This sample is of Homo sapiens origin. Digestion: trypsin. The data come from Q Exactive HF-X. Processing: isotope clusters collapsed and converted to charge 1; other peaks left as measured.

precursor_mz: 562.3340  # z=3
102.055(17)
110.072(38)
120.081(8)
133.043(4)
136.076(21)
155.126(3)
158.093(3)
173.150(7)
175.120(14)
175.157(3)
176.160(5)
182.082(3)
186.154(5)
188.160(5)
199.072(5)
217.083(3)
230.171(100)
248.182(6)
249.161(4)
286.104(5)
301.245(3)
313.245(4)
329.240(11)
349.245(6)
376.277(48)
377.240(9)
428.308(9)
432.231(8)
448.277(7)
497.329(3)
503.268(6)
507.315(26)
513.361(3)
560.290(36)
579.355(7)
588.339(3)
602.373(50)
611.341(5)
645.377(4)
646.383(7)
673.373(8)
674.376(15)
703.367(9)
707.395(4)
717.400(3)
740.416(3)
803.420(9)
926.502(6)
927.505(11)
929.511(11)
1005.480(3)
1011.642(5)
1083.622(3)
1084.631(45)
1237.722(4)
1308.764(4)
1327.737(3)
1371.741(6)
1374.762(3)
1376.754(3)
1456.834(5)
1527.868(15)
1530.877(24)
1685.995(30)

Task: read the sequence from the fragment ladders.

The precursor at m/z 562.3340 with charge 3+ has a neutral mass of 1683.980 Da.

Reading the y ions from the C-terminus, with water plus a proton (19.018) as the start:
y1 376.277: +357.259 = K(+229.16)
y3 602.373: +226.096 = a gap that fits E + P (order open)
y4 717.400: +115.027 = D
y6 1237.722: +520.322 = a gap that fits K(+229.16) + Y (order open)
y7 1308.764: +71.042 = A
Interval from the last y ion to the full peptide (MH+): 376.22 = F with the terminal +229.16

b ladder (N-terminus first), start = proton (1.007):
b1 377.240: +376.233 = F with the terminal +229.16
b2 448.277: +71.037 = A
b3 611.341: +163.064 = Y
b5 1083.622: +472.281 = a gap that fits D + K(+229.16) (order open)
MH+ less water exceeds the last b ion by 583.35, corresponding to a gap, left open

Given the precursor mass, the b ion at 611.341 and the y ion at 717.400 break bonds that are 357.25 apart: K(+229.16)

The steps fix [TMT6plex]-FAYK[TMT6plex]D<gap 226.096>K[TMT6plex], where a mass stands for residues that they leave open.

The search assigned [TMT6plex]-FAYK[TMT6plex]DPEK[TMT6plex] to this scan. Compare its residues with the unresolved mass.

Gap 226.096 -> PE (226.095)
The whole peptide comes to 1683.980 Da, against 1683.980 measured.

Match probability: 99%
Fragment assignments:
- y1, 376.28
- y3, 602.37
- y4, 717.40
- y6, 1237.72
- y7, 1308.76
- b1, 377.24
- b2, 448.28
- b3, 611.34
- b5, 1083.62
- a1, 349.25
- internal AYK[TMT6plex]D, 707.40
- imm. E, 102.06
- imm. F, 120.08
- imm. Y, 136.08
- tag ion, 230.17